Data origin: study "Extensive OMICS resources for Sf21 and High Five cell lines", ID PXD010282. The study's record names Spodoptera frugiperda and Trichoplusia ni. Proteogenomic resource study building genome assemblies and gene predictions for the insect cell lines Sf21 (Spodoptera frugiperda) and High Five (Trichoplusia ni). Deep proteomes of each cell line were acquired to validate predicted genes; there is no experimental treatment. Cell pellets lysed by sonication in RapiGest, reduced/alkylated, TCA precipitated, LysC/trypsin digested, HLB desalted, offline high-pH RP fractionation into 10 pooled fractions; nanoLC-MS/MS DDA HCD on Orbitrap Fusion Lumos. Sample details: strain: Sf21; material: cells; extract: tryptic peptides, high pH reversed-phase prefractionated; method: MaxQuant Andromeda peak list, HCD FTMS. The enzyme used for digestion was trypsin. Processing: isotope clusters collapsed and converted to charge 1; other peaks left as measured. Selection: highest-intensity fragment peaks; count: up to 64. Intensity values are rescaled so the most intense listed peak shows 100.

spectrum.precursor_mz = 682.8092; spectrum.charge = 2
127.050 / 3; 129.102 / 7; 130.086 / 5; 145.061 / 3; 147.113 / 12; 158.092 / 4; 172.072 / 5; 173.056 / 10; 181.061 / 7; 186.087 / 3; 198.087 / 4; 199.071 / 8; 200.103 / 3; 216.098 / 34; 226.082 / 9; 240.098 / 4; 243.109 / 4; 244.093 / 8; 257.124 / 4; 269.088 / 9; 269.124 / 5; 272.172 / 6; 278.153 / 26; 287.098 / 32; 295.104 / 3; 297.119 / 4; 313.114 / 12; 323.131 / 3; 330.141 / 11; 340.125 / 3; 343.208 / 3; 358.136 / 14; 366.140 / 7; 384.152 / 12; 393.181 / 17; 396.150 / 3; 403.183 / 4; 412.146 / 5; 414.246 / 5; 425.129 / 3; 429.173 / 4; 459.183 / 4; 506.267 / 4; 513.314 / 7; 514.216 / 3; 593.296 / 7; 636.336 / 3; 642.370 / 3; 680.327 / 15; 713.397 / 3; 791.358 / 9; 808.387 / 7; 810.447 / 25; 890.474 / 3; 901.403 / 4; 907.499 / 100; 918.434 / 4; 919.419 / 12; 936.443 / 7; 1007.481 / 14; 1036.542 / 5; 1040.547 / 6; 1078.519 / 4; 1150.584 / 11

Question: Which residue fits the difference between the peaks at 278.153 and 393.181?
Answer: Observed difference: 115.028. Matching residue: aspartate (D). Residue mass: 115.027.

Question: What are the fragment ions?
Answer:
129.102	y1-H2O
130.086	y1-NH3
145.061	a2
147.113	y1
173.056	b2
243.109	internal-GNA
257.124	internal-NAA
269.088	b3-H2O
278.153	y2
287.098	b3
330.141	a4
340.125	b4-H2O
358.136	b4
393.181	y3
403.183	internal-SSID
412.146	b5-NH3
429.173	b5
506.267	y4
593.296	y5
680.327	y6
791.358	y7-NH3
808.387	y7
918.434	y8-H2O
919.419	y8-NH3
936.443	y8
1007.481	y9
1078.519	y10

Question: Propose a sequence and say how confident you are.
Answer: DGNAAQQSSIDMK
Probability: 0.99
Not ruled out: none found

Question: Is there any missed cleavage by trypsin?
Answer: None were missed.

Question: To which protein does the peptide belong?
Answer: Protein purity of essence isoform X1 (LOC118262946, A0A9R0DUV4, Spodoptera frugiperda), residues 238 to 250.